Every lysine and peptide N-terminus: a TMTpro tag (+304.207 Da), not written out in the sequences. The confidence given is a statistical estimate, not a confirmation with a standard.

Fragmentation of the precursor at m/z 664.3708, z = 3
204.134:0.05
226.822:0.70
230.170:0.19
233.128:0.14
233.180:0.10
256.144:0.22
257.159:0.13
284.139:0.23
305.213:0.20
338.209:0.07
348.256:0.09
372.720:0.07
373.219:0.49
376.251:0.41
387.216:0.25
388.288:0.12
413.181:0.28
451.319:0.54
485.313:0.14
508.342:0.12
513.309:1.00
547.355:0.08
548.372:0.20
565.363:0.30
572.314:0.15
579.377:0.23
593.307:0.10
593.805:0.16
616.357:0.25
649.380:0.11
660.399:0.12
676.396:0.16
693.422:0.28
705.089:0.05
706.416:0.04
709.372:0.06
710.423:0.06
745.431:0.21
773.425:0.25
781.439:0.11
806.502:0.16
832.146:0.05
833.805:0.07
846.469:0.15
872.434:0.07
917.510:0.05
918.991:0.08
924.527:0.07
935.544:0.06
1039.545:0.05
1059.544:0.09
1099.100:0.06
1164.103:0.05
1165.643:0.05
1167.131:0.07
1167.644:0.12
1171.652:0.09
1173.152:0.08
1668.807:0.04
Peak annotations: {"b2 2+": 257.159, "whole tag": 305.213, "a1": 348.256, "b1": 376.251, "b4 2+": 387.216, "int(PWE)": 413.181, "y1": 451.319, "a2": 485.313, "b2": 513.309, "y2": 565.363, "b7 2+": 593.307, "y3-NH3": 676.396, "y3": 693.422, "a4": 745.431, "b4": 773.425, "y4": 806.502, "y5": 935.544}
Candidate peptides:
1. AHPYPWELQNK (confidence 99%)
Mass error: -0.8 ppm
Share of listed intensity explained: 46%
Bonds covered: 8 of 10
Source protein: Lipoprotein (Bd2690, Q6MJS8)
Taxon: Bdellovibrio bacteriovorus
Measured neutral mass: 1990.091 Da

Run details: The biological material was derived from Bdellovibrio bacteriovorus HD100. Recorded for this sample: strain: HD100 and K-12 MG1655; material: cell pellet; genotype: wild type; medium: Ca/HEPES buffer. The peptides come from proteins digested with trypsin. MS/MS acquired on Orbitrap Fusion Lumos.